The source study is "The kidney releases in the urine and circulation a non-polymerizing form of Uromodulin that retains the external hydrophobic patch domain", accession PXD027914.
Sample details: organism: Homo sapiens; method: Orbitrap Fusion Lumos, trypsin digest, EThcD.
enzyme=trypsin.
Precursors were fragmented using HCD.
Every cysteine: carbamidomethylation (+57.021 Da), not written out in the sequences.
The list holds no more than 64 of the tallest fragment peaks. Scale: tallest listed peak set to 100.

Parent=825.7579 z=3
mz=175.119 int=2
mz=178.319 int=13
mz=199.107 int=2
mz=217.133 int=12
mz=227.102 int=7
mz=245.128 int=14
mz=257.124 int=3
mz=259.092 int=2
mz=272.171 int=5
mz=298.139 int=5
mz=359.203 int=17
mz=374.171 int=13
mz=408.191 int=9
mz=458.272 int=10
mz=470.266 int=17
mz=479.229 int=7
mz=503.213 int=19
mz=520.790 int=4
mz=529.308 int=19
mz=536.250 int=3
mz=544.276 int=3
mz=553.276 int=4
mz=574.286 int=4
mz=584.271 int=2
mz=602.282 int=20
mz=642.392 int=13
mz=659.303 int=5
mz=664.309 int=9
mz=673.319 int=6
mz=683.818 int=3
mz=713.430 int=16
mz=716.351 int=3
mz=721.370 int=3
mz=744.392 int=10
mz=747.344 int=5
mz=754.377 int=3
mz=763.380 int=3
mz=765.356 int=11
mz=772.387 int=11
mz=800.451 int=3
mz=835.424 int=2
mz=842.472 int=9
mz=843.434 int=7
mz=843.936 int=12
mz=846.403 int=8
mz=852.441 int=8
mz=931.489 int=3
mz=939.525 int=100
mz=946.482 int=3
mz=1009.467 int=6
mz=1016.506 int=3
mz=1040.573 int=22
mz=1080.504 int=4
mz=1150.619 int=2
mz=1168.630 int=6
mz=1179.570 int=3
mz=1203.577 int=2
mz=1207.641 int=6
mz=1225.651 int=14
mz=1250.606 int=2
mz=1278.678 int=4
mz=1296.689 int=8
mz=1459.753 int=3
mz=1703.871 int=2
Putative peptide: GLPFEEVPFYAGQTPEALAVSPR
How sure: near certain
Also possible: nothing close
Modified residues: none | Chemical formula: C115H171N27O34 | Calculated mass: 2474.2482 Da | Matched intensity: 85% | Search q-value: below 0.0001
Labelled peaks:
175.12 → y1+
199.11 → int(TP)
217.13 → int(PF-CO)
227.10 → int(PE)
245.13 → int(PF)
257.12 → int(AGQ)
259.09 → int(EE)
272.17 → y2+
298.14 → int(PEA)
359.20 → y3+
374.17 → int(PFE)
408.19 → int(PFY)
458.27 → y4+
470.27 → y9++
479.23 → int(PFYA)
503.21 → int(PFEE)
520.79 → y10++
529.31 → y5+
536.25 → int(PFYAG)
544.28 → b5+
602.28 → int(PFEEV)
642.39 → y6+
664.31 → int(PFYAGQ)
673.32 → b6+
713.43 → y7+
721.37 → y14-H2O++
744.39 → a7+
754.38 → b7-H2O+
772.39 → b7+
842.47 → y8+
843.43 → y16-H2O++
843.94 → y16-H2O++ isotope
852.44 → y16++
939.53 → y9+
1016.51 → b9+
1040.57 → y10+
1150.62 → y11-H2O+
1168.63 → y11+
1179.57 → b10+
1207.64 → y12-H2O+
1225.65 → y12+
1250.61 → b11+
1278.68 → y13-H2O+
1296.69 → y13+
1459.75 → y14+
1703.87 → y16+